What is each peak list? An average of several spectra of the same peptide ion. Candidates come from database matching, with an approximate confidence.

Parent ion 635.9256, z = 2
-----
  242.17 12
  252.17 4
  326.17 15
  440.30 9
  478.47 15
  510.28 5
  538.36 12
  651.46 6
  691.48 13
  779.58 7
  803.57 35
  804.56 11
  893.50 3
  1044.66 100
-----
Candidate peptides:
1. LIAGILPDL(+6)LVK (0.90)
PTMs: a heavy SILAC label on L9; Molecular formula: C55[13C]6H109N13O15; Calculated mass: 1269.8367 Da; Bond coverage: 3 of 11; From protein: Bifunctional protein HldE (hldE, P76658); Location: 420-431; Taxon: Escherichia coli; Order taken from the database: A3-I5, L6-D8, L9-K12
Ion assignments: a5+ at 440.30; y4+ at 478.47; y7+ at 803.57; y7+ M+1 at 804.56; y10+ at 1044.66

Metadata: The sample was prepared from Escherichia coli. Precursor fragmentation: HCD. Fragment masses are of low resolution, good to about 0.5 m/z.